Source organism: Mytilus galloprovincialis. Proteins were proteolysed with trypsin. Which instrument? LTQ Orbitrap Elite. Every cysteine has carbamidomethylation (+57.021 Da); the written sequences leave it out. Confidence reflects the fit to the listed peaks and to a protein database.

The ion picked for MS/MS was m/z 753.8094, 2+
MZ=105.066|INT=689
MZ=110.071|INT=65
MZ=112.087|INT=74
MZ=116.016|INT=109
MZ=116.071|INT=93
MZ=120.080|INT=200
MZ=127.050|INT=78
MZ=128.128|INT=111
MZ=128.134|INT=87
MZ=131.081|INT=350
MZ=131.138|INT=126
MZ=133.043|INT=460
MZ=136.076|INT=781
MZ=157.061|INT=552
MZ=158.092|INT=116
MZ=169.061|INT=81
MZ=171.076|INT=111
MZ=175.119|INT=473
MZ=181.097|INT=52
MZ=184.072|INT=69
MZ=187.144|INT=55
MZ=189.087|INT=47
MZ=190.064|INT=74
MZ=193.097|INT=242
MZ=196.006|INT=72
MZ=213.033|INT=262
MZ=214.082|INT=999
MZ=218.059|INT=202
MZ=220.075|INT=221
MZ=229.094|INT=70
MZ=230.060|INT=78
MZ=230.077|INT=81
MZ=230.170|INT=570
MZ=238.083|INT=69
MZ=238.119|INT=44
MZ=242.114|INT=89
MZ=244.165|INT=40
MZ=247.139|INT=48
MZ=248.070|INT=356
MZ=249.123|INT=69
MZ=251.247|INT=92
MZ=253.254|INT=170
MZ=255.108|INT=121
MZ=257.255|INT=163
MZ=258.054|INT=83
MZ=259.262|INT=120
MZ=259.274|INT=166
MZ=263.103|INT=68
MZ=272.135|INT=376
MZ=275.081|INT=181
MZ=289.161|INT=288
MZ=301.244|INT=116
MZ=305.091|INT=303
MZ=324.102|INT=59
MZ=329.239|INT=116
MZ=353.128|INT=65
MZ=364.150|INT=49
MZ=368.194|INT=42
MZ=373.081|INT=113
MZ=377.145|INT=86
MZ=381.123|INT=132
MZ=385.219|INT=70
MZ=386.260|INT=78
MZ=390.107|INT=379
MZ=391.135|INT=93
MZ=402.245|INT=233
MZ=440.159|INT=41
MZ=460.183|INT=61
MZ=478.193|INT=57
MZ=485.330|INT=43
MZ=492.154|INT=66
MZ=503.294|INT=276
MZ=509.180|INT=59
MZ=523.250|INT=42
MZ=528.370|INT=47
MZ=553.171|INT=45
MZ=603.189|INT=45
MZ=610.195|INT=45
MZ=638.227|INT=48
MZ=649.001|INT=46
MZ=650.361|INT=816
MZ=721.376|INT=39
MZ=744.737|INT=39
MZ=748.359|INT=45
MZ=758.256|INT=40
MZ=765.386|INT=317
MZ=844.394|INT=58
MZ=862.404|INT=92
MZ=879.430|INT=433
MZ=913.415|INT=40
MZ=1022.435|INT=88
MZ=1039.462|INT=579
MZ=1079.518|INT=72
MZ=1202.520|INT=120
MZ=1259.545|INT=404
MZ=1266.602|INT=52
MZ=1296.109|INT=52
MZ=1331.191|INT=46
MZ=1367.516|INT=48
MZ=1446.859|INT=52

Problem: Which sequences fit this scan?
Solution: SCGYCNDFTINR
Match confidence: firm

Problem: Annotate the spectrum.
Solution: 650.36: y5, 136.08: immonium Y, 1039.46: y8, 175.12: y1, 133.04: immonium C(cam), 879.43: y7, 1259.55: y10, 390.11: internal-CND, 272.14: y2-NH3, 248.07: b2, 765.39: y6, 305.09: b3, 289.16: y2, 503.29: y4, 402.25: y3, 220.08: a2, 218.06: internal-CG, 120.08: immonium F, 275.08: internal-CN, 381.12: internal-CGY, 1202.52: y9, 158.09: y1-NH3, 862.40: y7-NH3, 1022.44: y8-NH3, 377.15: internal-NDF, 230.08: internal-ND, 230.06: b2-H2O, 190.06: internal-CG-CO, 112.09: immonium R-NH3, 385.22: y3-NH3, 249.12: internal-FT, 263.10: internal-DF, 324.10: internal-YC, 478.19: internal-NDFT, 364.15: internal-DFT, 748.36: y6-NH3, 553.17: internal-YCND

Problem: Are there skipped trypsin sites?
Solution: Zero missed sites.

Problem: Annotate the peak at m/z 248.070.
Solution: m/z 248.070 = b2; the first 2 residues (SC), charge 1+.

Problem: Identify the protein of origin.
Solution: Metalloendopeptidase (MGAL_10B038792, A0A8B6CNH6), residues 431 to 442.

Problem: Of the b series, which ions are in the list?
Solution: b2 and b3.